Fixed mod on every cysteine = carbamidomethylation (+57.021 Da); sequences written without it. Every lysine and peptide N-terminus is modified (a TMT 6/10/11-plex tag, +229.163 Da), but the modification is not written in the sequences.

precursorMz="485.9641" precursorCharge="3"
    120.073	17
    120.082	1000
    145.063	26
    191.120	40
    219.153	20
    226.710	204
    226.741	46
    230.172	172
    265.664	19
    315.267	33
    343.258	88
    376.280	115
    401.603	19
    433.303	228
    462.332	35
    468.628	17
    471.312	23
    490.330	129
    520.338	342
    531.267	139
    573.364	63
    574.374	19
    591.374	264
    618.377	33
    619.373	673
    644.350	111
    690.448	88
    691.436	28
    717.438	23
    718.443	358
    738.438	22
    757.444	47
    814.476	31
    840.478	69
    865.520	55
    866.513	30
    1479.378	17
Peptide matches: {"LFEVFASGK": "confident, 99%"}
Modifications: only the fixed ones
Molecular formula: C64[13C]8H112N12[15N]2O17
Theoretical neutral mass: 1454.8539 Da
Precursor mass error: +11.4 ppm
Explained intensity: 81%
Bonds covered: 8 of 8
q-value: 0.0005
Peak annotations:
| m/z | ion |
|---|---|
| 120.082 | immonium F |
| 145.063 | internal-SG |
| 230.172 | cleaved tag |
| 315.267 | a1 |
| 343.258 | b1 |
| 376.280 | y1 |
| 433.303 | y2 |
| 462.332 | a2 |
| 490.330 | b2 |
| 520.338 | y3 |
| 573.364 | y4-H2O |
| 574.374 | y4-H2O M+1 |
| 591.374 | y4 |
| 619.373 | b3 |
| 690.448 | a4 |
| 718.443 | b4 |
| 738.438 | y5 |
| 865.520 | b5 |
| 866.513 | b5 M+1 |

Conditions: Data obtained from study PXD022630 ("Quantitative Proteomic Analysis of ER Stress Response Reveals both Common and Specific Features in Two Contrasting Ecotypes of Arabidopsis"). This sample is of Arabidopsis thaliana origin. Sample details: material: whole seedlings. The enzyme used for digestion was trypsin. The fragmentation method was HCD, and the measurements were made on Q Exactive.